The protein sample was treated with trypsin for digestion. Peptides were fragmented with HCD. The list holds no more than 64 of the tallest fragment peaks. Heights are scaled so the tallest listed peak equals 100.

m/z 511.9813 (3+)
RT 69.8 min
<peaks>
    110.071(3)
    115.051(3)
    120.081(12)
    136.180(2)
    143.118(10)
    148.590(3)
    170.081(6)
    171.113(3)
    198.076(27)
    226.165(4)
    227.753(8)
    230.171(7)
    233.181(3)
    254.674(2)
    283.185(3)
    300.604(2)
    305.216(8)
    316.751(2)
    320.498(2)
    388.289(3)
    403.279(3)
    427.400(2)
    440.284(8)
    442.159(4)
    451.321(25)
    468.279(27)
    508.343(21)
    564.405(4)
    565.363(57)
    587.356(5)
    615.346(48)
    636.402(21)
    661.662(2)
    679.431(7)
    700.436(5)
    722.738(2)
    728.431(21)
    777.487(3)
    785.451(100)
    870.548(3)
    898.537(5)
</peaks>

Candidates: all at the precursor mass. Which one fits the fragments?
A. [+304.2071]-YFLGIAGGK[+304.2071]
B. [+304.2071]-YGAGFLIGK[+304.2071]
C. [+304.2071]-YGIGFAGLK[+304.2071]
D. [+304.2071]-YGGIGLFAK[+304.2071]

Candidate A, [+304.2071]-YFLGIAGGK[+304.2071].

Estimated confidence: 0.99
Identified fragments: b4 (785.45); y3 (565.36); b2 (615.35); b1 (468.28); y1 (451.32); y2 (508.34); b3 (728.43); y4 (636.40); imm F (120.08); internal-LG-CO (143.12); a1 (440.28); intact tag (305.22); a2 (587.36); b5 (898.54); a3 (700.44); y1++ (226.17); internal-GG (115.05); internal-LG (171.11); y3++ (283.19); y2++ (254.67)